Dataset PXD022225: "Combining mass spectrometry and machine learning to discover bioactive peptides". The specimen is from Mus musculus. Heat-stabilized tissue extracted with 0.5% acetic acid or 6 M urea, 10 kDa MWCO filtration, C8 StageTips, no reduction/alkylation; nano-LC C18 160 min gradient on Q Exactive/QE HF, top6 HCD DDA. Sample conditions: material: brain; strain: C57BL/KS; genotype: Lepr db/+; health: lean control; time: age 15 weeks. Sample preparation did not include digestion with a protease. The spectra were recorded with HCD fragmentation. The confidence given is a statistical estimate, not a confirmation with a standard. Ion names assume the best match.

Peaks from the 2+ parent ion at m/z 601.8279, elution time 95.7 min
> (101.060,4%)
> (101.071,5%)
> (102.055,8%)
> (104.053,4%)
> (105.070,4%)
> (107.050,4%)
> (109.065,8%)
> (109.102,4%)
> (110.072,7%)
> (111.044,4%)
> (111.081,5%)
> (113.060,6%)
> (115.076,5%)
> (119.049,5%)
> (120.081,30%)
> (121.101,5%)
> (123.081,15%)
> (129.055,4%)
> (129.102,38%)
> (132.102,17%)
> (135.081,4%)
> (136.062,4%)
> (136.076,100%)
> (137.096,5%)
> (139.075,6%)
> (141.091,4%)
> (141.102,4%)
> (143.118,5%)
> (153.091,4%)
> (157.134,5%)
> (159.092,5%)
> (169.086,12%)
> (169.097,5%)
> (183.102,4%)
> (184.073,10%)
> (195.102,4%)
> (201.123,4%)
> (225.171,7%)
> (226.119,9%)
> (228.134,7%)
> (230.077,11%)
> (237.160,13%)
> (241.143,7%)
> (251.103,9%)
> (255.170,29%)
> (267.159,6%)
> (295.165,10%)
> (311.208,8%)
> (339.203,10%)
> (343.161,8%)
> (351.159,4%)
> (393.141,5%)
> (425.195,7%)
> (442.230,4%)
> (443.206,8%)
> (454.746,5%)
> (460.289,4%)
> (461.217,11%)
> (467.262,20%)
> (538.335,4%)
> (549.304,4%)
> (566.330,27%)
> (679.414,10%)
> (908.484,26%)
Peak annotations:
  101.071 imm. Q
  132.102 y1
  136.076 imm. Y
  141.102 a2
  169.097 b2
  226.119 b3
  295.165 y2
  311.208 a4
  339.203 b4
  343.161 int LND
  393.141 int NDY
  442.230 int VLND
  467.262 b5
  538.335 a6
  549.304 b6-NH3
  566.330 b6
  679.414 b7
  908.484 b9
Candidate: PAGLQVLNDYL (99%)
Calculated mass: 1201.6343 Da; Precursor mass error: +5.8 ppm; Explained intensity: 43%; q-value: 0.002